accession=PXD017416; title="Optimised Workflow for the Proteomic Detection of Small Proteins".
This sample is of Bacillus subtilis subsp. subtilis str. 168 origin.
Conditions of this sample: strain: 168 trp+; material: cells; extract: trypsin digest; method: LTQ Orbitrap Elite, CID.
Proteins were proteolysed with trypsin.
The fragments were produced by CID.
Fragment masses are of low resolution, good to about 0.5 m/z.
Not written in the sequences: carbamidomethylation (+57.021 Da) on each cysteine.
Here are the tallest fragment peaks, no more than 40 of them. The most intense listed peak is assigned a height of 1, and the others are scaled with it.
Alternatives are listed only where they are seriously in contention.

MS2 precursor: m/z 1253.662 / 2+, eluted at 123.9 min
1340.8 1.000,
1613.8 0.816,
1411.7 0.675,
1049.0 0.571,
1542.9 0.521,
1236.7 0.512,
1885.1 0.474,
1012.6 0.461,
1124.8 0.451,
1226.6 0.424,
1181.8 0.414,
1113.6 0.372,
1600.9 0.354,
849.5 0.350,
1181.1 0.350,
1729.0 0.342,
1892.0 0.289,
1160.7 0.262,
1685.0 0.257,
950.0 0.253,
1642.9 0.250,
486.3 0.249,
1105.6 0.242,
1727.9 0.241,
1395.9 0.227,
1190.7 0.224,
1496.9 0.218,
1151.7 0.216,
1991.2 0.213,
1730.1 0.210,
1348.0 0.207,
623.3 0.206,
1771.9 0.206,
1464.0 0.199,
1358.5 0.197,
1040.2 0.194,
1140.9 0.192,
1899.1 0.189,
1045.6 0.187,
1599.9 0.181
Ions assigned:
486.3: y4
623.3: y5
1348.0: y12
1599.9: y14
1727.9: y16
1181.1: b22++
Sequence: GVFNVVYGAHDVVNGILEHPEIK (good, 90%)
Elemental formula: C115H176N30O33
Calculated monoisotopic mass: 2505.3016 Da
Bonds covered: 6 of 22
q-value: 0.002
Residues the ladder does not order: G1-Y7, G8-A9, H10-D11, V12-E18, P20-I22